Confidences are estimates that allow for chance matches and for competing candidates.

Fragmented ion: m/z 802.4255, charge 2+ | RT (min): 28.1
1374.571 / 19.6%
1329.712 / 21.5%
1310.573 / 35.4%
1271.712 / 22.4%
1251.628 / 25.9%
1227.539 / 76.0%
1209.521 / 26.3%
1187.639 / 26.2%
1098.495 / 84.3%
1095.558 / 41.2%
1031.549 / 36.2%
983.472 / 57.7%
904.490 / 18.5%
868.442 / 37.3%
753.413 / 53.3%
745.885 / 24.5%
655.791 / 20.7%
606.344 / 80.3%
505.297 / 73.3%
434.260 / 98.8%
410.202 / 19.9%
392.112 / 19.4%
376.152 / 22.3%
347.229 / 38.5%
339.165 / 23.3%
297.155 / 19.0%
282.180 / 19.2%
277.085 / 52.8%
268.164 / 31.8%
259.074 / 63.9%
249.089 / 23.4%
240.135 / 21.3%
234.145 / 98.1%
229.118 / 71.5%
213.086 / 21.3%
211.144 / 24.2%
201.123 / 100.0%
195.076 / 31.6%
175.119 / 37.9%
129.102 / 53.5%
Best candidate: LPAAGVGDM(ox)VMATVKK - 45%; or LPAAGVGDMVM(ox)ATVKK - 45%
Protein's organism: Mus musculus
Observed mass: 1602.836 Da
Explained peaks (first sequence): y(1)-H2O = 129.102, y(10) = 1095.558, y(10)-CH4SO = 1031.549, y(12)-CH4SO = 1187.639, y(12) = 1251.628, y(15)(2+) = 745.885, b(2) = 211.144, y(14)-CH4SO = 1329.712, b(3) = 282.180

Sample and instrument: Source organism: Mus musculus. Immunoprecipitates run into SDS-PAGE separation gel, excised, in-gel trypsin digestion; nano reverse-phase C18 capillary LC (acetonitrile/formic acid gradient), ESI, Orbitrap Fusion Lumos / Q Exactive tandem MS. Peptides were generated by digestion with trypsin. Instrument: Orbitrap Fusion Lumos (fragmentation by HCD).